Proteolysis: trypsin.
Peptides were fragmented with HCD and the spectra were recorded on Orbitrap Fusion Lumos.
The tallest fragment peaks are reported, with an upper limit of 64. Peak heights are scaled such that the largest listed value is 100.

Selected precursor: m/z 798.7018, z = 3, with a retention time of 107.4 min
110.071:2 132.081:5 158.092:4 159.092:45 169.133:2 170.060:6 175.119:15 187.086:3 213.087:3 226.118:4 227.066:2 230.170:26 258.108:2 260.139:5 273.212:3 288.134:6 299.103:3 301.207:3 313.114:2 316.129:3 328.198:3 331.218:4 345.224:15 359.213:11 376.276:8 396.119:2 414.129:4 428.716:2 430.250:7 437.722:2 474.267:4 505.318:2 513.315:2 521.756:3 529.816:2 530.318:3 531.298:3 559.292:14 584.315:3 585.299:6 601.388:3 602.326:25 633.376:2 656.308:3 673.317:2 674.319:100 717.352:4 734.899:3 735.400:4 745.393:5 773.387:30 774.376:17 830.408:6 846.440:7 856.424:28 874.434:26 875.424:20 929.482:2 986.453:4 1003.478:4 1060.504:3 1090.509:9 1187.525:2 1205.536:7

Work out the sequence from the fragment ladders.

With a charge of 3+, the precursor at m/z 798.7018 amounts to 2393.084 Da as a neutral molecule.

Reading from the C-terminal end, the y series starts at water plus a proton (19.018):
y1 175.119: +156.101 = R
y3 345.224: +170.105 = possibly A + V, or G + L/I (order not shown)
y4 474.267: +129.043 = E
y5 602.326: +128.059 = Q
y6 717.352: +115.026 = D
y7 774.376: +57.024 = G
y8 875.424: +101.048 = T
y9 1003.478: +128.054 = Q
y10 1090.509: +87.031 = S
y11 1205.536: +115.027 = D
Last y ion to MH+: 1188.55 = a gap that this step does not resolve

b ladder (N-terminus first), start = proton (1.007):
b1 359.213: +358.206 = E with the terminal +229.16
b2 430.250: +71.037 = A
b3 559.292: +129.042 = E
b4 674.319: +115.027 = D
b5 773.387: +99.068 = V
b6 874.434: +101.047 = T

Joining the ladders at b 874.434 and y 1205.536: 315.13 = possibly E + W (order not shown)

These steps get as far as [TMT6plex]-EAEDVT<gap 315.13>DSQTGDQE<gap 170.105>R, leaving the gaps open.

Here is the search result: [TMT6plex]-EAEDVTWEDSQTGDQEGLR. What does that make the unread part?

- WE: calculated 315.122, observed 315.13
- GL: calculated 170.106, observed 170.105
Peptide mass: 2393.082 Da (calculated).

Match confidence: firm, 99%
Peak labels: 175.119 [y1] | 345.224 [y3] | 474.267 [y4] | 602.326 [y5] | 717.352 [y6] | 774.376 [y7] | 875.424 [y8] | 1003.478 [y9] | 1090.509 [y10] | 1205.536 [y11] | 359.213 [b1] | 430.250 [b2] | 559.292 [b3] | 674.319 [b4] | 773.387 [b5] | 874.434 [b6] | 158.092 [y1-NH3] | 328.198 [y3-NH3] | 584.315 [y5-H2O] | 585.299 [y5-NH3] | 986.453 [y9-NH3] | 1187.525 [y11-H2O] | 656.308 [b4-H2O] | 856.424 [b6-H2O] | 331.218 [a1] | 531.298 [a3] | 745.393 [a5] | 846.440 [a6] | 258.108 [QE internal] | 260.139 [TW-CO internal] | 288.134 [TW internal] | 316.129 [WE internal] | 159.092 [immonium W] | 230.170 [tag ion]